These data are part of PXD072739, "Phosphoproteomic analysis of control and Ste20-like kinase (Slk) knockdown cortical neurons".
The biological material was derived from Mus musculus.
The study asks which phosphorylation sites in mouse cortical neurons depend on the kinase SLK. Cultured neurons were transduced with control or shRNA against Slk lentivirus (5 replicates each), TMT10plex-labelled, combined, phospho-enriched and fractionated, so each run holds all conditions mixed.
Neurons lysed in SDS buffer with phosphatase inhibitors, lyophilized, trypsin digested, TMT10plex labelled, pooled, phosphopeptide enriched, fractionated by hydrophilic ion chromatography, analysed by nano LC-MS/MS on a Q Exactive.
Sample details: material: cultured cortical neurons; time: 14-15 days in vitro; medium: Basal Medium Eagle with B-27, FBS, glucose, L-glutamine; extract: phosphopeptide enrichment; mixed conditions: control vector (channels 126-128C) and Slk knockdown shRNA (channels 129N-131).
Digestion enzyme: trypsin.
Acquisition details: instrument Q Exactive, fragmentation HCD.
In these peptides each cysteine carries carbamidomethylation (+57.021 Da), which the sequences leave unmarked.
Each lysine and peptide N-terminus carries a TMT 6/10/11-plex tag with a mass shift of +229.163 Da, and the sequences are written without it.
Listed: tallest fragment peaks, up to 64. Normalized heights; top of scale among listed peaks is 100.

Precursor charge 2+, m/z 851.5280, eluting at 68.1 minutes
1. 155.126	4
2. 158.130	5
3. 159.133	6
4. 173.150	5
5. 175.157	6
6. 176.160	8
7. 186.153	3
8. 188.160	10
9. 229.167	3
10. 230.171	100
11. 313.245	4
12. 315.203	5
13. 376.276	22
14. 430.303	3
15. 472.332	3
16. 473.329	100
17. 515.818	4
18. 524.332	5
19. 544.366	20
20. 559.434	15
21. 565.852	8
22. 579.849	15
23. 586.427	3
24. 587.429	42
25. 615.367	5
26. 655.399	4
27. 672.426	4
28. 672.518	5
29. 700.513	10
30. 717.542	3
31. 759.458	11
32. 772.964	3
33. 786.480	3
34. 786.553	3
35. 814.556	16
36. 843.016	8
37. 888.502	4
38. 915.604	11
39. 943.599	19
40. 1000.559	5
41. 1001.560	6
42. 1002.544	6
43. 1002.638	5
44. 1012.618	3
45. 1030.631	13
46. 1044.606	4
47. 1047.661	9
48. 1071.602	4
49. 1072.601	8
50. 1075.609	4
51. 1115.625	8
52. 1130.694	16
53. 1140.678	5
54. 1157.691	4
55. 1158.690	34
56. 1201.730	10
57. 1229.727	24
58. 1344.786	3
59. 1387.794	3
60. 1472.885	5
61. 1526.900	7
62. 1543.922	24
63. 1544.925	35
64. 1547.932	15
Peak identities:
* 376.276 = y1
* 473.329 = y2
* 544.366 = y3
* 672.426 = y4
* 759.458 = y5
* 888.502 = y6
* 1002.544 = y7
* 1115.625 = y8
* 587.429 = b1
* 700.513 = b2
* 814.556 = b3
* 943.599 = b4
* 1030.631 = b5
* 515.818 = b5²⁺
* 1158.690 = b6
* 579.849 = b6²⁺
* 1229.727 = b7
* 615.367 = b7²⁺
* 655.399 = y4-NH3
* 1012.618 = b5-H2O
* 1140.678 = b6-H2O
* 559.434 = a1
* 672.518 = a2
* 915.604 = a4
* 1002.638 = a5
* 1130.694 = a6
* 1201.730 = a7
* 843.016 = prec-NH3²⁺
* 230.171 = intact tag
Plausible peptides: {"KLNESQAPK": "very strong, 99%"}
Elemental formula: C67[13C]12H135N16[15N]3O21 | Share of listed intensity explained: 70% | Bond coverage: 8 of 8 | Source protein: Immunoglobulin G-binding protein A (spa, P38507) | Protein's organism: Staphylococcus aureus | Precursor neutral mass: 1701.041 Da